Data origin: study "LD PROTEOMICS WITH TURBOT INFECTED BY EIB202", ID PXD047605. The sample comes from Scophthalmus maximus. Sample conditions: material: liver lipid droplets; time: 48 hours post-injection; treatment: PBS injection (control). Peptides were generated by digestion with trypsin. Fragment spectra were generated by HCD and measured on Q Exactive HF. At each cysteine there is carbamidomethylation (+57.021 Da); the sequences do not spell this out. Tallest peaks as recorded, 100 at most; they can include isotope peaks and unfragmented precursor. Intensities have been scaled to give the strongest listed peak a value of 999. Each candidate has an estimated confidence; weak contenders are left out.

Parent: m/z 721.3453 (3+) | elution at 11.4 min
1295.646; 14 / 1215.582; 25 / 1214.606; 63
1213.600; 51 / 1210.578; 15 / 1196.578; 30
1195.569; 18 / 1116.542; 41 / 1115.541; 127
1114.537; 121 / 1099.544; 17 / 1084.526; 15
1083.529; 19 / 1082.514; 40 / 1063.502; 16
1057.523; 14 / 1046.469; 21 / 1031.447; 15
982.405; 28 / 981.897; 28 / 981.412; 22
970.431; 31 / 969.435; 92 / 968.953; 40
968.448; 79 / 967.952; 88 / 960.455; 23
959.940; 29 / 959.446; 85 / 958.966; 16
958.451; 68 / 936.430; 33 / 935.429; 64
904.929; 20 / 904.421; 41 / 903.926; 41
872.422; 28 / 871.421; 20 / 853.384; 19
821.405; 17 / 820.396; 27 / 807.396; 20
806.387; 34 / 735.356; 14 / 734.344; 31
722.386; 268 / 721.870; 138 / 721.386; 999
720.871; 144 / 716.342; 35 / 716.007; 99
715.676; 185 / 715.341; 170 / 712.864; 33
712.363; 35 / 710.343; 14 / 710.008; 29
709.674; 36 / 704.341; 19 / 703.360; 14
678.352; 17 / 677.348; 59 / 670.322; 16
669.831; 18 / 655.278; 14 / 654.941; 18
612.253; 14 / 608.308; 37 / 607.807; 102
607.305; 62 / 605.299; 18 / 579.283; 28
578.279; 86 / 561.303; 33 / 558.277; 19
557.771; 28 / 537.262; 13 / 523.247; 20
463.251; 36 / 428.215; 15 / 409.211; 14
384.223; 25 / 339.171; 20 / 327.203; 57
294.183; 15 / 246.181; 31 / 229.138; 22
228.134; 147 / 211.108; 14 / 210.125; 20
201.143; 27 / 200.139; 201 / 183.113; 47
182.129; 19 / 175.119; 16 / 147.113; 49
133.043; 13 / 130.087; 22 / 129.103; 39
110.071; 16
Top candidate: QVQTERDELQEEVN(deam)GSTAK
How sure: 99%
PTMs: deamidation on N14; Calculated monoisotopic mass: 2161.0135 Da; Precursor mass error: +0.3 ppm; Intensity explained: 41%; Backbone bonds with an ion: 10 of 18; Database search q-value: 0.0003; Measured neutral mass: 2161.014 Da; Residues the ladder does not order: Q1-V2, E5-L9, G15-A18
Fragment annotation: 129.103: y1-H2O, 130.087: y1-NH3, 147.113: y1, 200.139: a2, 201.143: a2 M+1, 210.125: b2-H2O, 211.108: b2-NH3, 228.134: b2, 229.138: b2 M+1, 339.171: y7²⁺, 463.251: y5, 523.247: y10-H2O²⁺, 578.279: y6, 579.283: y6 M+1, 605.299: b10-H2O²⁺, 669.831: b11-H2O²⁺, 670.322: b11-NH3²⁺, 677.348: y7, 678.352: y7 M+1, 715.341: precursor-H2O³⁺, 715.676: precursor-H2O³⁺ M+1, 716.007: precursor-H2O³⁺ M+2, 716.342: precursor-H2O³⁺ M+3, 734.344: b12-H2O²⁺, 806.387: y8, 807.396: y8 M+1, 853.384: y15²⁺, 903.926: y16²⁺, 904.421: y16²⁺ M+1, 904.929: y16²⁺ M+2, 935.429: y9, 936.430: y9 M+1, 959.446: y17-NH3²⁺, 959.940: y17-NH3²⁺ M+1, 967.952: y17²⁺, 968.448: y17²⁺ M+1, 968.953: y17²⁺ M+2, 969.435: b8-NH3, 970.431: b8-NH3 M+1, 1046.469: y10-NH3, 1063.502: y10, 1082.514: b9-NH3, 1099.544: b9, 1210.578: b10-NH3